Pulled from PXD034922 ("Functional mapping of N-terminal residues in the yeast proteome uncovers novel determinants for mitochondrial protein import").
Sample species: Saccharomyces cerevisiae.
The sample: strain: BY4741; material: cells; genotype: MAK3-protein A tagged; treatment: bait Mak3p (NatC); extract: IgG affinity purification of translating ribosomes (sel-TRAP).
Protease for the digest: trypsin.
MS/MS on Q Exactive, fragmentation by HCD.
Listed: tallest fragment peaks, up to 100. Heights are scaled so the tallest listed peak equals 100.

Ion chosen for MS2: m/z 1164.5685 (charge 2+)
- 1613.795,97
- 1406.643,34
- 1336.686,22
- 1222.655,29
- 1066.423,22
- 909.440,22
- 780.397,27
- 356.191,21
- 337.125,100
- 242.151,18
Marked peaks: y6 = 780.397; y7 = 909.440; y10 = 1222.655; y11 = 1336.686; y13 = 1613.795; b2 = 242.151; b3 = 356.191
Best match: LQNMEVNYNSLLESQNLYR
Match probability: 90%
Next best: n/a
Modifications: none; Molecular formula: C100H158N28O34S; Precursor error: +0.4 ppm; Intensity explained: 60%; Cleavages seen: 7 of 18; Source protein: SWI5-dependent HO expression protein 3 (SHE3, P38272); Position in protein: 151-169